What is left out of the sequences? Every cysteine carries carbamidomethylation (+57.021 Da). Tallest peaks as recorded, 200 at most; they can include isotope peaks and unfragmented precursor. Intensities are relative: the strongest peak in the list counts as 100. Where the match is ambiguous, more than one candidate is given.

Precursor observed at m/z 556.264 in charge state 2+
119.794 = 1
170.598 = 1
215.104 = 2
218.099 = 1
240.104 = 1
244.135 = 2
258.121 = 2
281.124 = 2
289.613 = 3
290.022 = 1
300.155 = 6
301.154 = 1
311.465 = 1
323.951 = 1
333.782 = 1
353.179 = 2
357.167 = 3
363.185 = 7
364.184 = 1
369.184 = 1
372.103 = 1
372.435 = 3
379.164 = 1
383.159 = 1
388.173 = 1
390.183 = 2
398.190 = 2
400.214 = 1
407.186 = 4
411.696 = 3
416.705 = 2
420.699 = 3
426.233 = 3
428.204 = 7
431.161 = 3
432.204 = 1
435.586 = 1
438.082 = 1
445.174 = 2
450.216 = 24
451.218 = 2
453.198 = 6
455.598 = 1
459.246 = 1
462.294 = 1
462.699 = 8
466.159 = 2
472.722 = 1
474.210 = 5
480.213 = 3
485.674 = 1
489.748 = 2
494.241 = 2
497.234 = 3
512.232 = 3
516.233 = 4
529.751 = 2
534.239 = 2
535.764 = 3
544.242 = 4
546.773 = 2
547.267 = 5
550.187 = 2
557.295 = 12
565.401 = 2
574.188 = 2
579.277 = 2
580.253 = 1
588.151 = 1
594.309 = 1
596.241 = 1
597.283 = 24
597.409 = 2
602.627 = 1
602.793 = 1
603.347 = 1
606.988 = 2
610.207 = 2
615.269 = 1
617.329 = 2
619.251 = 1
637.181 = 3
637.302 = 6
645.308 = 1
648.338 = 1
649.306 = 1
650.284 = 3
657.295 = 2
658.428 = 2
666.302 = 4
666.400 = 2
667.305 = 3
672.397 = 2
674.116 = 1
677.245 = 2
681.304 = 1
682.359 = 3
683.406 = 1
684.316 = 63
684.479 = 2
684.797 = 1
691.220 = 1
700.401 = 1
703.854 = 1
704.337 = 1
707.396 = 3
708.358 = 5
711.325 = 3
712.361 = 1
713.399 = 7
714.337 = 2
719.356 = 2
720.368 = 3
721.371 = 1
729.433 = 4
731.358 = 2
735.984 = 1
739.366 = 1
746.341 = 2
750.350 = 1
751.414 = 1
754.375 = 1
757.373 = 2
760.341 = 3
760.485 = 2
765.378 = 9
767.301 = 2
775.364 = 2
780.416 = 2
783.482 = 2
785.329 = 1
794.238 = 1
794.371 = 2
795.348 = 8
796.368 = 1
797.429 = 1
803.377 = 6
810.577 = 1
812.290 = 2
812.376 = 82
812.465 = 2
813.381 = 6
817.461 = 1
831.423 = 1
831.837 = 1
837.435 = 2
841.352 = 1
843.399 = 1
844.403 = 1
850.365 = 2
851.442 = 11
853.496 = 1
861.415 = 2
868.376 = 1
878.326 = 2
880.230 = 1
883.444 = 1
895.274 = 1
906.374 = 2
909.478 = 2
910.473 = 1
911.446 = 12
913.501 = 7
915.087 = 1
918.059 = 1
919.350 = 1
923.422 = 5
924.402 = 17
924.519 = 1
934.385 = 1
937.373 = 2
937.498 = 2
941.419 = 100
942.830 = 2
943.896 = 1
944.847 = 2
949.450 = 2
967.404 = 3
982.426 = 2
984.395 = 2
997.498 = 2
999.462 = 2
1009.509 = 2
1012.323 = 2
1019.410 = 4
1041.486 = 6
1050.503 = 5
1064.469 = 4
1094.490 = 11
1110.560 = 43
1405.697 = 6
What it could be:
1) AVEQSFSGMR (high, 99%)
Mods: none
Matched intensity: 48%
Cleavages seen: 6 of 9
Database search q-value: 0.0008
Neutral mass: 1110.513 Da
Peak labels:
mz,ion
941.419,y8
812.376,y7
684.316,y6
450.216,y4
597.283,y5
924.402,y8-17
795.348,y7-17
462.699,y8-17^2+
363.185,y3
300.155,b3
813.381,y7 isotope
547.267,precursor-18^2+
666.302,y6-18
497.234,b5-18
512.232,y9-17^2+
667.305,y6-18 isotope
451.218,y4 isotope
579.277,y5-18
794.371,y7-18
379.164,SFSG internal
432.204,y4-18
580.253,y5-17

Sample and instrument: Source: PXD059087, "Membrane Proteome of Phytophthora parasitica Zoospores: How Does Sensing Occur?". Sample: Phytophthora nicotianae. Sample conditions: material: zoospore flagella membrane fraction; time: zoospore stage; medium: V8 liquid medium, then 2% water agar for 7 days, zoospores released in water; extract: membrane-enriched (Mem-PER), SDS-PAGE gel band in-gel tryptic digest. For digestion, trypsin was used. The mass spectrometer used for acquisition was timsTOF Pro.